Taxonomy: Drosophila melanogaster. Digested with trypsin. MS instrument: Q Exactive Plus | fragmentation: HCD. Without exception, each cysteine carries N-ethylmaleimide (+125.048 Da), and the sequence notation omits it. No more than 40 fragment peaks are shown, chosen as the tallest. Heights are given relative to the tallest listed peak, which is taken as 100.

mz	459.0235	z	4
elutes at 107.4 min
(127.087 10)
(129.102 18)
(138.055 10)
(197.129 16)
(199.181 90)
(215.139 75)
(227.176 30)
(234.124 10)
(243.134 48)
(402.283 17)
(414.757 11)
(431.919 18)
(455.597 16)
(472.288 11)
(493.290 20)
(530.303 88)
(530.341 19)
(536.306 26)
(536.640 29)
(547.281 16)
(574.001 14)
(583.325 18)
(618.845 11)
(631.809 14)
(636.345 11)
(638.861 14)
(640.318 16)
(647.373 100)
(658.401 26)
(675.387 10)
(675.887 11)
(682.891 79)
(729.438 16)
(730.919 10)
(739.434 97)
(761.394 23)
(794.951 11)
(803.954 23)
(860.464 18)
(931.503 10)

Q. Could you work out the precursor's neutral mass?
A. Multiplying (m/z − 1.00728) by 4 gives a neutral mass of 1832.065 Da.

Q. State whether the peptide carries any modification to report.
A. None to report.

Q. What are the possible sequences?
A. LLELAPRPDVAQQVRK [almost certain, 99%]

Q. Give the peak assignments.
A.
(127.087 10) [?]
(129.102 18) [y1-H2O]
(138.055 10) [?]
(197.129 16) [?]
(199.181 90) [a2]
(215.139 75) [int. LE-CO]
(227.176 30) [b2]
(234.124 10) [?]
(243.134 48) [int. LE]
(402.283 17) [y3]
(414.757 11) [y7++]
(431.919 18) [y11+++]
(455.597 16) [y12+++]
(472.288 11) [?]
(493.290 20) [y13+++]
(530.303 88) [?]
(530.341 19) [y4]
(536.306 26) [y14+++]
(536.640 29) [y14+++ M+1]
(547.281 16) [?]
(574.001 14) [y15+++]
(583.325 18) [?]
(618.845 11) [?]
(631.809 14) [?]
(636.345 11) [int. PRPDVA]
(638.861 14) [y11-NH3++]
(640.318 16) [?]
(647.373 100) [y11++]
(658.401 26) [y5]
(675.387 10) [?]
(675.887 11) [?]
(682.891 79) [y12++]
(729.438 16) [y6]
(730.919 10) [y13-NH3++]
(739.434 97) [y13++]
(761.394 23) [?]
(794.951 11) [y14-H2O++]
(803.954 23) [y14++]
(860.464 18) [?]
(931.503 10) [?]

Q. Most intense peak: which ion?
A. m/z 647.373 is due to y11++, that is, the last 11 residues (PRPDVAQQVRK), charge 2+.